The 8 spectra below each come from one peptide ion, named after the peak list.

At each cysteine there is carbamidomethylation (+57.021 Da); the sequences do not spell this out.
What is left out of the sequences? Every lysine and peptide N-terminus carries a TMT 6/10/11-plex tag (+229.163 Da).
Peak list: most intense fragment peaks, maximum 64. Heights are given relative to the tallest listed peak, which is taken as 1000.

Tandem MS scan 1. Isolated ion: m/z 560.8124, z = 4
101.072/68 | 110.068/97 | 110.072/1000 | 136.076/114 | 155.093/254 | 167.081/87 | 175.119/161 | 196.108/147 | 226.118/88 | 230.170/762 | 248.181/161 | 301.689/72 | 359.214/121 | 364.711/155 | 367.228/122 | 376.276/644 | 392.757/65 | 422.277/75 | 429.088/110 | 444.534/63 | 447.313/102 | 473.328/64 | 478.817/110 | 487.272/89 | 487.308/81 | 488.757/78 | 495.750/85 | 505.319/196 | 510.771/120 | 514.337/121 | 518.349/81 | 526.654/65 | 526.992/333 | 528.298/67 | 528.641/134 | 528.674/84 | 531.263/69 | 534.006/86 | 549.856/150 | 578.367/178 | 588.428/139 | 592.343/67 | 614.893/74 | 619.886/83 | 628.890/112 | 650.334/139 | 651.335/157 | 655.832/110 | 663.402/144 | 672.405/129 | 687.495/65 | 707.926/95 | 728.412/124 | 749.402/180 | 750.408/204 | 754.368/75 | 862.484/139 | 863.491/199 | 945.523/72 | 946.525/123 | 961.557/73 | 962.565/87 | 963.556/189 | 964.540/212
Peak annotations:
* 230.170 = intact tag
* 376.276 = y(1)
* 505.319 = y(2)
* 578.367 = b(7)++
* 364.711 = y(5)-H3PO4++
* 549.856 = b(6)++
* 663.402 = b(9)-H2O++
* 672.405 = b(9)++
* 728.412 = y(5)-H3PO4
* 514.337 = b(5)++
* 628.890 = b(8)++
* 478.817 = b(4)++
* 707.926 = b(10)++
* 619.886 = b(8)-H2O++
* 487.308 = y(2)-H2O
* 754.368 = y(13)-H2O++
* 422.277 = b(3)++
* 301.689 = y(3)++
* 101.072 = imm. Q
* 687.495 = a(2)
Call: KQQLAAGTSAGS(ph)PEK
Chance of being right: 99%
Other contenders: -

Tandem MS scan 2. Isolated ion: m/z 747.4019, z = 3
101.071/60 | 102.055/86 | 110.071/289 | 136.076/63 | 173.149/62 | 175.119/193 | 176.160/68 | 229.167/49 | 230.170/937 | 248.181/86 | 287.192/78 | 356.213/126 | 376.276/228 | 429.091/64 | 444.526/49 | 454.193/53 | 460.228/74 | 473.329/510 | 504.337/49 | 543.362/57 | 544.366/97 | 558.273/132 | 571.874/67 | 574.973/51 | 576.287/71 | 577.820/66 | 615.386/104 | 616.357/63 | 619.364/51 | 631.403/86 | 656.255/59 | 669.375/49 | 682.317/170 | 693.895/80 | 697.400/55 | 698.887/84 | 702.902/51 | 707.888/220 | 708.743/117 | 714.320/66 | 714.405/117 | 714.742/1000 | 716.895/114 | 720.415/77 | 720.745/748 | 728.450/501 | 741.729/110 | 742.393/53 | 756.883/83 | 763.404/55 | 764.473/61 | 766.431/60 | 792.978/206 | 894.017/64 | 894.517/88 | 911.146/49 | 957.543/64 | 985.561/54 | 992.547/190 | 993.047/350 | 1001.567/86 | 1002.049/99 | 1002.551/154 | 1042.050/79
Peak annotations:
* 714.742 = parent-H3PO4+++
* 230.170 = intact tag
* 473.329 = y(2)
* 728.450 = y(5)
* 376.276 = y(1)
* 707.888 = b(11)-H3PO4++
* 792.978 = y(12)++
* 558.273 = b(4)-H3PO4
* 356.213 = b(2)-H3PO4
* 741.729 = parent-NH3+++
* 615.386 = y(8)++
* 544.366 = y(3)
* 894.517 = y(14)++ iso1
* 631.403 = y(4)
* 756.883 = b(11)++
* 287.192 = b(1)
* 571.874 = y(7)++
* 894.017 = y(14)++
* 764.473 = y(11)++
* 101.071 = imm. Q
* 656.255 = b(4)
* 543.362 = y(6)++
* 454.193 = b(2)
Call: GS(ph)SDGGLQSGKPSAPK
Chance of being right: 98%
Other contenders: -

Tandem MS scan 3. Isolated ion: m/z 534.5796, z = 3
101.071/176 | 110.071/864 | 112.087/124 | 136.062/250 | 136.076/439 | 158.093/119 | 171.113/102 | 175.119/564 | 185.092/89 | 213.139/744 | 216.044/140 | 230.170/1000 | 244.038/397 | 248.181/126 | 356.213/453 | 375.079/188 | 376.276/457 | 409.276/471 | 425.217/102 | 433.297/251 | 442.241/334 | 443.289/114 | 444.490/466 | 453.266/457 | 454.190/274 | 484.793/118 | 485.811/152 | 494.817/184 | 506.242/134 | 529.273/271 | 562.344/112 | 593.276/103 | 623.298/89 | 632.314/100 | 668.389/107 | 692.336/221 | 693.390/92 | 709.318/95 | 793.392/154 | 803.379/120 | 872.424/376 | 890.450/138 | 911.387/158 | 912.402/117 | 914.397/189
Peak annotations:
* 230.170 = intact tag
* 175.119 = y(1)
* 453.266 = b(3)-H3PO4
* 356.213 = b(2)-H3PO4
* 136.076 = imm. Y
* 442.241 = y(4)-CH4SO
* 454.190 = b(2)
* 529.273 = y(5)-CH4SO
* 692.336 = y(6)-CH4SO
* 506.242 = y(4)
* 112.087 = imm. R-NH3
* 158.093 = y(1)-NH3
* 593.276 = y(5)
Call: GS(ph)PPPTYSPSM(ox)R
Chance of being right: 90%
Other contenders: -

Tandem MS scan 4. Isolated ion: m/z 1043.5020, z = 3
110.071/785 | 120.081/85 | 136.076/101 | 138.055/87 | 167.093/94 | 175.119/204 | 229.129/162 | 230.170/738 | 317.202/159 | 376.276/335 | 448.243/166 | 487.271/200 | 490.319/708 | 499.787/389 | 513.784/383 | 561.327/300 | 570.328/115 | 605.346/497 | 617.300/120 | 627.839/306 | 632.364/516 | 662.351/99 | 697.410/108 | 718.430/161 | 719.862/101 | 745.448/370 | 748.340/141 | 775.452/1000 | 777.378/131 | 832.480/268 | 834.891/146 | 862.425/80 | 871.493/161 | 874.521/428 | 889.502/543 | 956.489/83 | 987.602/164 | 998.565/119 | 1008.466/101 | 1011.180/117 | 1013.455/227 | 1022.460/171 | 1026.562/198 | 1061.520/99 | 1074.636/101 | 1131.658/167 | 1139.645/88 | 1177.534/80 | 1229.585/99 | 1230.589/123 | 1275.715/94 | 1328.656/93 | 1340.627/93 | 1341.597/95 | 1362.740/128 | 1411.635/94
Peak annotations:
* 775.452 = y(5)
* 110.071 = imm. H
* 230.170 = intact tag
* 490.319 = y(2)
* 889.502 = b(7)
* 632.364 = b(4)
* 605.346 = y(3)
* 874.521 = y(6)
* 513.784 = b(8)++
* 745.448 = b(5)
* 376.276 = y(1)
* 627.839 = b(10)++
* 561.327 = b(3)
* 832.480 = b(6)
* 1026.562 = b(8)
* 1022.460 = b(19)-H3PO4++
* 1131.658 = y(9)
* 448.243 = b(2)
* 987.602 = y(7)
* 871.493 = b(7)-H2O
* 718.430 = y(4)
* 317.202 = b(1)
* 834.891 = b(14)-H3PO4++
* 777.378 = b(13)-H3PO4++
* 1362.740 = y(12)
* 998.565 = a(8)
* 570.328 = b(9)++
* 719.862 = b(12)-H3PO4++
* 1074.636 = y(8)
* 662.351 = b(11)-H3PO4++
* 1275.715 = y(11)
* 1139.645 = b(9)
* 1177.534 = b(21)++
Call: SMLAISGHLDS(ph)DDDSGSGSLVGIDNK
Chance of being right: 99%
Other contenders: -

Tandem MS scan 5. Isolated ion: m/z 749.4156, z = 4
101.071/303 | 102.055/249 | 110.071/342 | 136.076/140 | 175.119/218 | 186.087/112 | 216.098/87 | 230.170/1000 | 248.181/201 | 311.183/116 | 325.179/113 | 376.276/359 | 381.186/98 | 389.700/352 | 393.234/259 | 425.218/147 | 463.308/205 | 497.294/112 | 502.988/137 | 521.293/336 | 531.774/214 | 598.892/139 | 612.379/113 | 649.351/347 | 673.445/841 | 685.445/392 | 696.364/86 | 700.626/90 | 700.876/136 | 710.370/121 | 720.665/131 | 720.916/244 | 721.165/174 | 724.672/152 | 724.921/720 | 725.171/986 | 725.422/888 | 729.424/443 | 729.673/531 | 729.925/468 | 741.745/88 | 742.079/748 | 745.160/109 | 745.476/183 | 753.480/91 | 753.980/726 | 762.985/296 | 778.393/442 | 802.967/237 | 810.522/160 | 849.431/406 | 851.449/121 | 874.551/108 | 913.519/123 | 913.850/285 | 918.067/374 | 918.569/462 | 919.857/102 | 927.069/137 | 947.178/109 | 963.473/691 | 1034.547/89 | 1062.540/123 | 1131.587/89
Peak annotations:
* 230.170 = intact tag
* 725.171 = parent-H3PO4++++ iso1
* 725.422 = parent-H3PO4++++ iso2
* 673.445 = y(4)
* 753.980 = y(10)-H3PO4++
* 724.921 = parent-H3PO4++++
* 963.473 = b(6)
* 918.569 = y(13)-H3PO4++ iso1
* 778.393 = b(4)
* 849.431 = b(5)
* 918.067 = y(13)-H3PO4++
* 376.276 = y(1)
* 649.351 = b(3)
* 521.293 = b(2)
* 101.071 = imm. Q
* 393.234 = b(1)
* 102.055 = imm. E
* 802.967 = y(10)++
* 463.308 = y(2)
* 810.522 = y(11)-H3PO4++
* 136.076 = imm. Y
* 598.892 = y(7)-H3PO4++
* 1062.540 = b(7)
* 311.183 = int PGR
* 745.160 = parent-NH3++++
* 874.551 = y(12)-H3PO4++
* 1034.547 = a(7)
Call: YQQEANVSQLPGRPKS(ph)PLSK
Chance of being right: 99%
Other contenders: -

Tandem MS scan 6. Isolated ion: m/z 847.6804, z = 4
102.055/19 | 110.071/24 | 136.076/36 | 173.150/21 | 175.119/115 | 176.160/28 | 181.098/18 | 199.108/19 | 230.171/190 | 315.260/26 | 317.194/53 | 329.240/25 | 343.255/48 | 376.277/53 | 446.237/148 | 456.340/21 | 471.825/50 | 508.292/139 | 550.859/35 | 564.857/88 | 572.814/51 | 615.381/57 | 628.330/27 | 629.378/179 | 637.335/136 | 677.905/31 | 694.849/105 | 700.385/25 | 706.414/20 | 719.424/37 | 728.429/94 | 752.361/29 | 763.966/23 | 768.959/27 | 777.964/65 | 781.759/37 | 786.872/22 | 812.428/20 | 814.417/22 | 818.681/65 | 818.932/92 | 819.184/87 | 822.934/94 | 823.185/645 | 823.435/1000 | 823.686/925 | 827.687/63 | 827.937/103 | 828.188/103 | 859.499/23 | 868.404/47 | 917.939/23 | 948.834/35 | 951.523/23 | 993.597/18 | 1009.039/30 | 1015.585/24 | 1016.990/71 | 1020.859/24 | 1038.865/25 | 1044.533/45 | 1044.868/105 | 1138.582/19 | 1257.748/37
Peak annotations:
* 823.435 = parent-H3PO4++++ iso1
* 823.686 = parent-H3PO4++++ iso2
* 823.185 = parent-H3PO4++++
* 230.171 = intact tag
* 629.378 = b(7)++
* 446.237 = y(4)
* 508.292 = y(7)++
* 637.335 = y(9)++
* 175.119 = y(1)
* 694.849 = y(10)++
* 728.429 = b(9)++
* 564.857 = b(6)++
* 1016.990 = y(16)-H3PO4++
* 777.964 = b(10)++
* 317.194 = y(3)
* 572.814 = y(8)++
* 471.825 = b(4)++
* 343.255 = b(1)
* 868.404 = y(13)-H3PO4++
* 719.424 = b(9)-H2O++
* 1257.748 = b(7)
* 136.076 = imm. Y
* 677.905 = b(8)++
* 1009.039 = b(14)-H3PO4++
* 752.361 = y(11)++
* 628.330 = y(9)-H2O++
* 768.959 = b(10)-H2O++
* 315.260 = a(1)
* 1015.585 = y(7)
* 859.499 = b(11)++
* 951.523 = b(13)-H3PO4++
* 917.939 = y(14)-H3PO4++
* 786.872 = y(12)-H3PO4++
* 456.340 = b(2)
* 102.055 = imm. E
* 199.108 = int PT
* 181.098 = int PT-H2O
Call: LLKEGEEPTVYS(ph)DDEEPKDEAAR
Chance of being right: 99%
Other contenders: -

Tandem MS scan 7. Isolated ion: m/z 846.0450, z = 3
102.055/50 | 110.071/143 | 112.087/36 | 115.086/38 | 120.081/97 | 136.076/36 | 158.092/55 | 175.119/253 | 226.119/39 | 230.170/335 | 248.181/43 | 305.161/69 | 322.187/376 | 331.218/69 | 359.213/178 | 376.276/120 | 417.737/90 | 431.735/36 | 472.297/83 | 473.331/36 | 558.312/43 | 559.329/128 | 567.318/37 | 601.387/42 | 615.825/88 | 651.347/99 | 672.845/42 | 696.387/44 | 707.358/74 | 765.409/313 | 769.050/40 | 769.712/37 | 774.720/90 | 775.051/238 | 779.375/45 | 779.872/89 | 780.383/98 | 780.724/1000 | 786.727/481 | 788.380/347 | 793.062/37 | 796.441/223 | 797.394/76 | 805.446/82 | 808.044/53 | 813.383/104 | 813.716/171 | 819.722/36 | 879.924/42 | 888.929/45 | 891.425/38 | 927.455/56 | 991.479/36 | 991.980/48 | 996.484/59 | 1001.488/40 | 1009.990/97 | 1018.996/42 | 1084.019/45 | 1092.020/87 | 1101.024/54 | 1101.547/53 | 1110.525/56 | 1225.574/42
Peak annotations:
* 322.187 = y(2)
* 788.380 = y(13)-H3PO4++
* 230.170 = intact tag
* 765.409 = b(5)-H3PO4
* 175.119 = y(1)
* 359.213 = b(1)
* 813.716 = parent-H3PO4+++ iso1
* 110.071 = imm. H
* 559.329 = b(3)
* 813.383 = parent-H3PO4+++
* 651.347 = y(5)
* 780.383 = y(6)
* 120.081 = imm. F
* 615.825 = b(9)-H3PO4++
* 472.297 = b(2)
* 331.218 = a(1)
* 305.161 = y(2)-NH3
* 996.484 = y(8)-H3PO4
* 927.455 = y(7)
* 1110.525 = y(9)-H3PO4
* 158.092 = y(1)-NH3
* 102.055 = imm. E
* 696.387 = b(4)
* 558.312 = b(8)-H3PO4++
* 672.845 = b(10)-H3PO4++
* 226.119 = y(3)++
* 112.087 = imm. R-NH3
* 431.735 = b(6)-H3PO4++
Call: ELSHS(ph)PPRDNS(ph)FESLEFR
Chance of being right: 99%
Other contenders: -

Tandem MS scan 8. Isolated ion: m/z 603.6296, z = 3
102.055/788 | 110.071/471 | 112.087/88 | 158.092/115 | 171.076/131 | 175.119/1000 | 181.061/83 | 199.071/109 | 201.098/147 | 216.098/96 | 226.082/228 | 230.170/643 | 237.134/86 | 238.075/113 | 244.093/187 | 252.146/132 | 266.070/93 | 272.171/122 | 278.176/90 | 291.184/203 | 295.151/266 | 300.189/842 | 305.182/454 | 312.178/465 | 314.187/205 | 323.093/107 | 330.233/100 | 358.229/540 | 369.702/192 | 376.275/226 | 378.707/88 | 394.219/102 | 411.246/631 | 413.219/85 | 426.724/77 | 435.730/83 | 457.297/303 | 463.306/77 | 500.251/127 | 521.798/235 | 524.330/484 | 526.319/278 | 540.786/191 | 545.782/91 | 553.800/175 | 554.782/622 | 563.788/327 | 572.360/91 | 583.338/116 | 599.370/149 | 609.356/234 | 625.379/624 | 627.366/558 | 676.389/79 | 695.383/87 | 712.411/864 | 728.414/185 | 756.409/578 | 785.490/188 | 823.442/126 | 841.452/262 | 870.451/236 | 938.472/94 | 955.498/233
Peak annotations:
* 175.119 = y(1)
* 712.411 = y(6)
* 102.055 = imm. E
* 230.170 = intact tag
* 411.246 = y(3)
* 625.379 = y(5)
* 756.409 = b(5)-H3PO4
* 627.366 = b(4)-H3PO4
* 358.229 = b(1)
* 524.330 = y(4)
* 110.071 = imm. H
* 312.178 = y(2)
* 457.297 = b(2)
* 526.319 = b(3)-H3PO4
* 295.151 = y(2)-NH3
* 841.452 = y(7)
* 870.451 = b(6)-H3PO4
* 955.498 = y(8)
* 226.082 = int EN-H2O
* 244.093 = int EN
* 823.442 = y(7)-H2O
* 158.092 = y(1)-NH3
* 394.219 = y(3)-NH3
* 330.233 = a(1)
* 216.098 = int EN-CO
* 938.472 = y(8)-NH3
* 112.087 = imm. R-NH3
* 695.383 = y(6)-NH3
* 237.134 = int VH
Call: QVS(ph)TENESTLVHR
Chance of being right: 85%
Other contenders: QVST(ph)ENESTLVHR (prob. 15%)

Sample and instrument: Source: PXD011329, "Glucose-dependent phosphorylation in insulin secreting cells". Source species: Rattus norvegicus. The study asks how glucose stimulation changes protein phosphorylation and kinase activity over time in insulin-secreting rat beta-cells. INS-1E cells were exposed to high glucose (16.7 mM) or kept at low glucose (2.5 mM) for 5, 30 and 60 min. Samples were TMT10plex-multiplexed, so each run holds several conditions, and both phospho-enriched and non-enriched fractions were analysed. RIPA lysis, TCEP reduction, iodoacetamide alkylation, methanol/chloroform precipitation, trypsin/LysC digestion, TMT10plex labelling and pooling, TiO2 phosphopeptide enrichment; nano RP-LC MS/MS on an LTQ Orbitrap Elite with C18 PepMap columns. The proteins had been digested by trypsin. The data come from LTQ Orbitrap Elite.